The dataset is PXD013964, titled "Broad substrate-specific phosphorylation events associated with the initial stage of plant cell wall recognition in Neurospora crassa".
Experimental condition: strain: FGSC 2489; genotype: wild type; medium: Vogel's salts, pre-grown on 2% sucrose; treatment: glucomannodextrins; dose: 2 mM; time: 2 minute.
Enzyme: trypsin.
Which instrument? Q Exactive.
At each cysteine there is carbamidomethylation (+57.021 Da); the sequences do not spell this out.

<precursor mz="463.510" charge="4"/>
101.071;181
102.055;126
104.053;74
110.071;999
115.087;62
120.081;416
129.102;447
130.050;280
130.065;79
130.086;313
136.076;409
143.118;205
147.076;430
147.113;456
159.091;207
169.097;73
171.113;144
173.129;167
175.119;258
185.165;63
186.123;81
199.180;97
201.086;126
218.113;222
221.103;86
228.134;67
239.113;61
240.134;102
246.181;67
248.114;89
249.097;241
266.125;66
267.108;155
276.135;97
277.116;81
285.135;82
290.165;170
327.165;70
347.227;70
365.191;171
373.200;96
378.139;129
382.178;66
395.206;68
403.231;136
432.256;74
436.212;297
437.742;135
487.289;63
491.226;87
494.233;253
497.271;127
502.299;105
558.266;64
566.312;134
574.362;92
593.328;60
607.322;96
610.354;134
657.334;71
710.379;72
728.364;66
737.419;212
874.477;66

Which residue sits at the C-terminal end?
The residue is lysine (K).

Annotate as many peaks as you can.
* 147.113 = y1 +K
* 246.181 = y2 +V
* 347.227 = y3 +T
* 574.362 = y5 +VQ
* 737.419 = y6 +Y
* 874.477 = y7 +H
* 437.742 = y7^2
* 566.312 = y10^2 +SGL
* 228.134 = b2 +VQ
* 365.191 = b3 +H
* 494.233 = b4 +E
* 607.322 = b5 +I
* 129.102 = y1-H2O
* 130.086 = y1-NH3
* 395.206 = internal SGLH
* 101.071 = Q immonium
* 102.055 = E immonium
* 110.071 = H immonium
* 136.076 = Y immonium

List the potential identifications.
VQHEILSGLHYVQTVK
P(correct): 99%
Lower-ranked matches: n/a

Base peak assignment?
Ion: H immonium. m/z: 110.071. Corresponds to the immonium ion of histidine.

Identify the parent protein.
Rho GDP-dissociation inhibitor (rdi-1, Q7RVX7), residues 112 to 127.